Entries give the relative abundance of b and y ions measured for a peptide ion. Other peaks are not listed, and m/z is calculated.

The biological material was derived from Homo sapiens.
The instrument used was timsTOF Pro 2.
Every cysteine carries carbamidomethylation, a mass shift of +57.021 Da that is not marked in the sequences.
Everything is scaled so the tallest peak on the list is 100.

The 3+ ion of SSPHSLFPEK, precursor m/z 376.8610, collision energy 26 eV
276.155 (26) = y2, 373.208 (48) = y3
409.183 (32) = b4, 429.229 (83) = y7++
477.756 (75) = y8++, 496.215 (69) = b5
520.277 (57) = y4, 521.272 (16) = y9++
633.361 (100) = y5, 720.393 (18) = y6
857.452 (43) = y7

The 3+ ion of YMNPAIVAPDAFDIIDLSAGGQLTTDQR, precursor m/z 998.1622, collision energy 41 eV
295.111 (38) = b2, 303.178 (48) = y2
409.154 (36) = b3, 418.204 (29) = y3
519.252 (50) = y4, 567.281 (26) = y11++
577.244 (54) = b5, 620.300 (55) = y5
623.823 (81) = y12++, 681.336 (38) = y13++
690.328 (64) = b6, 733.384 (47) = y6
737.878 (39) = y14++, 789.396 (91) = b7
851.934 (40) = y16++, 860.433 (87) = b8
861.442 (28) = y7, 918.464 (63) = y8
925.468 (46) = y17++, 975.485 (100) = y9
1046.522 (46) = y10, 1067.027 (58) = y20++
1072.513 (4) = b10, 1102.545 (33) = y21++
1133.555 (33) = y11, 1152.079 (35) = y22++
1290.619 (21) = b12, 1292.666 (46) = y25++
1361.666 (26) = y13, 1405.646 (18) = b13
1474.750 (36) = y14, 1587.834 (19) = y15

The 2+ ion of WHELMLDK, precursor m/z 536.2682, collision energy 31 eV
262.140 (32) = y2, 324.146 (100) = b2
375.224 (50) = y3, 453.188 (38) = b3
506.264 (47) = y4, 566.272 (17) = b4
619.348 (42) = y5, 697.313 (40) = b5
748.391 (48) = y6, 810.397 (46) = b6
885.450 (25) = y7, 925.424 (38) = b7

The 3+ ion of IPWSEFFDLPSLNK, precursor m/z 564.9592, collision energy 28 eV
374.240 (60) = y3, 558.325 (100) = y5
613.298 (31) = b5, 786.436 (29) = y7
790.393 (6) = y13++, 907.435 (44) = b7
1022.462 (38) = b8, 1135.546 (59) = b9

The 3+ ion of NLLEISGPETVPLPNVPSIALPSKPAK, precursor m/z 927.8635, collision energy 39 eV
228.134 (65) = b2, 341.218 (63) = b3
470.261 (70) = b4, 554.840 (67) = y11++
583.345 (100) = b5, 604.374 (42) = y12++
627.382 (37) = y6, 670.377 (69) = b6
709.922 (39) = y14++, 727.398 (44) = b7
740.466 (56) = y7, 811.504 (39) = y8
814.990 (58) = y16++, 864.525 (25) = y17++
915.048 (79) = y18++, 953.494 (25) = b9
1011.620 (31) = y10, 1028.096 (97) = y20++
1054.542 (13) = b10, 1056.607 (77) = y21++
1100.123 (86) = y22++, 1108.672 (27) = y11
1153.610 (37) = b11, 1156.665 (69) = y23++
1207.741 (32) = y12, 1221.186 (66) = y24++
1277.728 (29) = y25++, 1363.747 (34) = b13
1418.837 (10) = y14, 1628.973 (25) = y16
1673.911 (10) = b16

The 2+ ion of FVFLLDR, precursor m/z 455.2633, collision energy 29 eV
247.144 (20) = b2, 290.146 (12) = y2
394.213 (15) = b3, 403.230 (72) = y3
516.314 (50) = y4, 663.382 (100) = y5
762.451 (32) = y6

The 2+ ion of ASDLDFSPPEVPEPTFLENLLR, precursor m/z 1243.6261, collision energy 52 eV
288.203 (57) = y2, 515.330 (86) = y4
644.373 (19) = y5, 649.283 (53) = b6
736.315 (60) = b7, 904.525 (56) = y7
1102.625 (37) = y9, 1158.531 (100) = b11
1328.721 (59) = y11, 1384.627 (39) = b13

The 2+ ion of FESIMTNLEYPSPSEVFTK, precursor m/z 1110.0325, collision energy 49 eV
277.118 (97) = b2, 364.150 (39) = b3
395.229 (44) = y3, 494.297 (100) = y4
608.275 (24) = b5, 623.340 (41) = y5
709.323 (29) = b6, 807.425 (43) = y7
894.457 (38) = y8, 936.450 (31) = b8
991.509 (98) = y9, 1065.492 (68) = b9
1154.573 (72) = y10, 1228.555 (14) = b10
1283.615 (11) = y11, 1396.699 (31) = y12
1510.742 (33) = y13, 1611.790 (20) = y14

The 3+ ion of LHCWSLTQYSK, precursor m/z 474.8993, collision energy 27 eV
251.150 (51) = b2, 313.661 (63) = y5++
397.208 (45) = y3, 411.181 (21) = b3
525.267 (61) = y4, 595.277 (24) = b9++
597.260 (22) = b4, 626.314 (100) = y5
655.303 (31) = y10++, 684.292 (72) = b5
739.398 (31) = y6, 797.376 (33) = b6
826.430 (28) = y7, 898.424 (19) = b7
1012.510 (14) = y8, 1026.483 (23) = b8

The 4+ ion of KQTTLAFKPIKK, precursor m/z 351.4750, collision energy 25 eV
275.208 (37) = y2, 388.292 (53) = y3
416.276 (4) = y7++, 459.256 (40) = b4
472.818 (55) = y8++, 485.345 (100) = y4
572.340 (34) = b5, 613.440 (78) = y5
760.508 (36) = y6, 831.545 (32) = y7